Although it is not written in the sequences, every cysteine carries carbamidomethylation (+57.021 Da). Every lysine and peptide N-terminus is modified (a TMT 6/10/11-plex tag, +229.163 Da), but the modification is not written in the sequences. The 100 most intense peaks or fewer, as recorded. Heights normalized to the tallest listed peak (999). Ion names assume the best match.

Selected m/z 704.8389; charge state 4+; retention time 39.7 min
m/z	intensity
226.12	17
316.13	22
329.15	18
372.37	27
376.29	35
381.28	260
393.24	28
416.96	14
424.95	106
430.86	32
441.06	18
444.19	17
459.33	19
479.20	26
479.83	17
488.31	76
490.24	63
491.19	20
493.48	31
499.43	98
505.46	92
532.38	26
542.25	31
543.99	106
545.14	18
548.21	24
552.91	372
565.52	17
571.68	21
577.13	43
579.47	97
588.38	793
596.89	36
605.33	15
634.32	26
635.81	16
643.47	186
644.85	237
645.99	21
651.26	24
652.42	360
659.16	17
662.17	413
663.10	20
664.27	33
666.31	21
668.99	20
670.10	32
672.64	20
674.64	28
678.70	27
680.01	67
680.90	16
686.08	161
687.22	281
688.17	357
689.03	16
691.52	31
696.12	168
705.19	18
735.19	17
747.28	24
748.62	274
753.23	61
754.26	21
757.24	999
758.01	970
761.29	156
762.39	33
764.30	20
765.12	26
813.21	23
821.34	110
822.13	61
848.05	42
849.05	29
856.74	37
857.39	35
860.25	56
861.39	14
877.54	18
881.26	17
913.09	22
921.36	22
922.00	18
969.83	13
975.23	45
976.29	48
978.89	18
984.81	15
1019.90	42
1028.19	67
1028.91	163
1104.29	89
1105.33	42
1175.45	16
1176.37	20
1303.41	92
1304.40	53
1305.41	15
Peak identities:
376.29	y1
381.28	y5^2
424.95	y6^2
490.24	y2
491.19	y2 13C
552.91	b9^2
577.13	y3
588.38	b10^2
643.47	b11-H2O^2
644.85	y10^2
652.42	b11^2
664.27	y4
748.62	y12-H2O^2 or y12-NH3^2
757.24	y12^2
761.29	y5
762.39	y5 13C
821.34	y13^2
856.74	y14^2
860.25	b7
861.39	b7 13C
975.23	b8
1028.91	b18^2
1104.29	b9
1105.33	b9 13C
1303.41	b11
1304.40	b11 13C
Top candidate: DGGGENTDEAQPQPQSQSPSSNK
Confidence in the match: confident, 99%
Mods: only the fixed ones; Error: +0.1 ppm; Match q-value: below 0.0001; Source protein: Serine/threonine-protein phosphatase 2A 56 kDa regulatory subunit (Ppp2r5d, Q7TNL5); Protein positions: 28-50; Protein's organism: Mus musculus; Observed mass: 2815.326 Da

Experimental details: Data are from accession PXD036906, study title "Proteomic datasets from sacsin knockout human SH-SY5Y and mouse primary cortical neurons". Species: Mus musculus. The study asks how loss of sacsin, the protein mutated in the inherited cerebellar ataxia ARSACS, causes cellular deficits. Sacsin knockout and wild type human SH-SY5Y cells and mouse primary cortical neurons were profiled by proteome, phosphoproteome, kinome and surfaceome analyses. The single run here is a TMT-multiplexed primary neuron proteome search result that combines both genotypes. Cleavage enzyme: trypsin. MS2 fragmentation method: CID. Fragments were measured at unit resolution, so match them within 0.5 m/z.